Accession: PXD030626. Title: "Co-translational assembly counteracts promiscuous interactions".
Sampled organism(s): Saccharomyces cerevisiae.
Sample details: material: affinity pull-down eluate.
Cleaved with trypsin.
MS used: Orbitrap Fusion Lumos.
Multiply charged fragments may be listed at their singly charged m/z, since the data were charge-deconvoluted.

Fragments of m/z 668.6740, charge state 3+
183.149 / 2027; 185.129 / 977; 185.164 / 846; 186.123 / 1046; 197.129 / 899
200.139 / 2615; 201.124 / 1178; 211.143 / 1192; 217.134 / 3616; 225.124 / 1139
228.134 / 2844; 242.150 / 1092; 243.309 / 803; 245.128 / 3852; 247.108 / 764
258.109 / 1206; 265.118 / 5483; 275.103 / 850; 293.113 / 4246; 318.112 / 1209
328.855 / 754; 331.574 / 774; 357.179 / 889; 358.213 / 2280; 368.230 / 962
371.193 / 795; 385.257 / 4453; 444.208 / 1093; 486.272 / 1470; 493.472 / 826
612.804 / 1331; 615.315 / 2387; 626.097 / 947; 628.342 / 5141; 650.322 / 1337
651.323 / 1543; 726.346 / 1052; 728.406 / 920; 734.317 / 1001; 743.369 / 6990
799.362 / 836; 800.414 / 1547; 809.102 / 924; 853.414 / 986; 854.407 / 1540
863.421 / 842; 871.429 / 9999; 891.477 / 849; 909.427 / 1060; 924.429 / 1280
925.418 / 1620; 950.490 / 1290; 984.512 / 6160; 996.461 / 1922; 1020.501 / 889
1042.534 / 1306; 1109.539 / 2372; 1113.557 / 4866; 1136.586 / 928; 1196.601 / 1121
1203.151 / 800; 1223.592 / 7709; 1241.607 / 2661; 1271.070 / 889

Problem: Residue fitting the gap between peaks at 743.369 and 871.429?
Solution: With a residue mass of 128.059, glutamine (Q) matches the gap of 128.060.

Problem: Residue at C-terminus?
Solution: Arginine [R].

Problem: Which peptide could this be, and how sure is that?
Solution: EYLPFLQELQDNEPLR - 99%

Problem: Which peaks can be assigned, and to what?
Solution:
871.429 y7
1223.592 y10-H2O
743.369 y6
984.512 y8
265.118 a2
628.342 y5
1113.557 y9
385.257 y3
293.113 b2
245.128 internal PF
217.134 internal PF-CO
1241.607 y10
615.315 internal PFLQE
358.213 internal LPF
183.149 internal LP-CO
854.407 y7-NH3
486.272 internal PFLQ
650.322 b5
258.109 internal QE
211.143 internal LP
242.150 internal LQ
726.346 y6-NH3
853.414 y7-H2O
368.230 y3-NH3
357.179 internal LQD
1020.501 b8
275.103 b2-H2O
371.193 internal LQE